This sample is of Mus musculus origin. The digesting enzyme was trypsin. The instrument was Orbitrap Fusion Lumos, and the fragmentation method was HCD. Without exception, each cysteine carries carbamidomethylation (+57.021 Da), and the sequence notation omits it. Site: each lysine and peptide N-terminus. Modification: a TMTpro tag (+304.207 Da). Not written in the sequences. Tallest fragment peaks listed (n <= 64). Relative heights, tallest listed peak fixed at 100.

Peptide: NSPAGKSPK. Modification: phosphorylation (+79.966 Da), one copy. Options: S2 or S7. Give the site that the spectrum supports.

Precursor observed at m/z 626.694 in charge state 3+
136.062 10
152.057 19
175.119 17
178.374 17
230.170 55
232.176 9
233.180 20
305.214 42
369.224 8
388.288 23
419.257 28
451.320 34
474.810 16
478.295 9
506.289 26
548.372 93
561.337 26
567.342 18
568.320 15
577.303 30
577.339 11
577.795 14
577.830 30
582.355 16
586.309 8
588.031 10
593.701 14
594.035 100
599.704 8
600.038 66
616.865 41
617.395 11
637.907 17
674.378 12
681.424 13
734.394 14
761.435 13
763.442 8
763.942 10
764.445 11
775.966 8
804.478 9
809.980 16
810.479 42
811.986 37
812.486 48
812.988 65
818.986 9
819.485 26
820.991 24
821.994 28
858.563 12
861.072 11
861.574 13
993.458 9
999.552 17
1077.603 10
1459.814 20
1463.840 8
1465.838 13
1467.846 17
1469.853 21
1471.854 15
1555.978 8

It sits on S7: NSPAGKS(+79.97)PK. It is S7, and not S2, that fits b_2 at 506.289, b_6++ at 582.355 and b_4 at 674.378.

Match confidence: confident
Annotation: 451.320 y_1, 548.372 y_2, 1459.814 y_8, 419.257 b_1, 506.289 b_2, 674.378 b_4, 582.355 b_6++, 617.395 y_3-H3PO4, 637.907 y_7-H3PO4++, 681.424 y_8-H3PO4++, 616.865 b_7-H3PO4++, 478.295 a_2, 594.035 prec-H3PO4+++, 305.214 tag ion